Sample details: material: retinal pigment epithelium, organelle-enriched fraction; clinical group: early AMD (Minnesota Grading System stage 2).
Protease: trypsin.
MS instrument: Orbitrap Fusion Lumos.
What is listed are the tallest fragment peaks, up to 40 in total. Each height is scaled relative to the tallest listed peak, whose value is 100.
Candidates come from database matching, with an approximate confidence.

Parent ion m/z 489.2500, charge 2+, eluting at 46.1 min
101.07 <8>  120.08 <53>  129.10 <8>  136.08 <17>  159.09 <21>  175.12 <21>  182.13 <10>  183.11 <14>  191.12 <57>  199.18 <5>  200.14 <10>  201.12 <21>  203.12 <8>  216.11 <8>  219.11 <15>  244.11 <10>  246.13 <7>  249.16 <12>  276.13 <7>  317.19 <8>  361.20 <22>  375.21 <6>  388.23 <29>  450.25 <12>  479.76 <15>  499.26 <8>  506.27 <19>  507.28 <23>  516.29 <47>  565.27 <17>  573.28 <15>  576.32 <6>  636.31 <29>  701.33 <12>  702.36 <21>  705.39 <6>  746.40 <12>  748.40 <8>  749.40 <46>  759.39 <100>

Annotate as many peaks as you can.
imm Q 101.07
imm F 120.08
imm W 159.09
y1 175.12
a2 191.12
internal GW-CO 216.11
b2 219.11
internal GW 244.11
b3 276.13
y3 317.19
y4 388.23
y5-NH3 499.26
y5 516.29
y6 702.36
y7 759.39

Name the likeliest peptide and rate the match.
AFGWQAAAR (prob. 99%)
Likely co-fragmented peptide: EVLADFQR [z=2] - y3 450.25, y4 565.27, y5 636.31, y6 749.40